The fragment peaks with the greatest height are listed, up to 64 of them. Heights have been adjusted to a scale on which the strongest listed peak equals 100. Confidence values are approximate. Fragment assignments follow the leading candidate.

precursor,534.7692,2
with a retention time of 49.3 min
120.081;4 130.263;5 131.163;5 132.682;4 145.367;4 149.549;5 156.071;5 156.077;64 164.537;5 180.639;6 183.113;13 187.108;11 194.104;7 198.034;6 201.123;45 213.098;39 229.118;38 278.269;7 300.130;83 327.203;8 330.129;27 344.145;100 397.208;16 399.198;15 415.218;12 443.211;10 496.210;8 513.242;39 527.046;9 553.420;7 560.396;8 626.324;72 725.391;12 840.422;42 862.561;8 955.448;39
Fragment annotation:
* 156.077 = y1
* 213.098 = y2
* 300.130 = y3
* 399.198 = y4
* 513.242 = y5
* 626.324 = y6
* 725.391 = y7
* 840.422 = y8
* 955.448 = y9
* 229.118 = b2
* 344.145 = b3
* 443.211 = b4
* 496.210 = y5-NH3
* 201.123 = a2
* 415.218 = a4
* 187.108 = int. VS
* 327.203 = int. VLN
* 330.129 = int. DDV
Match: IDDVLNVSGH
Match confidence: very strong, 99%
Not ruled out: none in contention
Chemical formula: C45H73N13O17; Monoisotopic mass: 1067.5247 Da; Error: -0.8 ppm; Intensity explained: 84%; Protein: Acetyl-coenzyme A synthetase (acsA, A0A2K8UFN0); Location: 516-525; Protein's organism: Candidatus Thiodictyon; Stretches of unproven order: none

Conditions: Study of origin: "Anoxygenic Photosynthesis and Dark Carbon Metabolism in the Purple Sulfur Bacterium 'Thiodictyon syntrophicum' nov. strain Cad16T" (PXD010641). Source species: Candidatus Thiodictyon syntrophicum str. Cad16. The sample: strain: Cad16T; genome: GCA_002813775.1; material: cells from in situ dialysis bag culture; medium: autotrophic Pfennig's medium II; setting: Lake Cadagno chemocline, in situ. The proteins were cleaved with trypsin. Instrument and fragmentation method: Q Exactive, HCD.